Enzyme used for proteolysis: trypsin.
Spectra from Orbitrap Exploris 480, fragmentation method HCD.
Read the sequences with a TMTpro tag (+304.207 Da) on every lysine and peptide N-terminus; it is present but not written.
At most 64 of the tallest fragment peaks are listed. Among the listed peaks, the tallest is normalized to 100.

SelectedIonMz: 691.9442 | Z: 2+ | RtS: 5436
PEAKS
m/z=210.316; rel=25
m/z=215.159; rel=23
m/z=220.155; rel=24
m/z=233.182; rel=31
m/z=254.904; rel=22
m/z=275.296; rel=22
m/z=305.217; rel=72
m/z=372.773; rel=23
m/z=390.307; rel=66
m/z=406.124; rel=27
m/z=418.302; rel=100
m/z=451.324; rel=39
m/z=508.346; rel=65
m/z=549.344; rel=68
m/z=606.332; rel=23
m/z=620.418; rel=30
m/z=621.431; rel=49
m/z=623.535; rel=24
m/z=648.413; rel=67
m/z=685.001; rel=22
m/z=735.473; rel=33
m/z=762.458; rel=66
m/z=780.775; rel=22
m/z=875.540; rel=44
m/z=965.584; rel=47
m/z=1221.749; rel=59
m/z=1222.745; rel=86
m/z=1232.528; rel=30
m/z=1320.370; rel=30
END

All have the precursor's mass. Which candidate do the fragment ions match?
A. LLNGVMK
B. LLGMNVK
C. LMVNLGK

It's C: LMVNLGK.

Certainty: 99%
Peak labels: 418.302 is b(1)+ | 305.217 is cleaved tag | 549.344 is b(2)+ | 648.413 is b(3)+ | 762.458 is b(4)+ | 390.307 is a(1)+ | 508.346 is y(2)+ | 621.431 is y(3)+ | 965.584 is y(6)+ | 875.540 is b(5)+ | 451.324 is y(1)+ | 735.473 is y(4)+ | 620.418 is a(3)+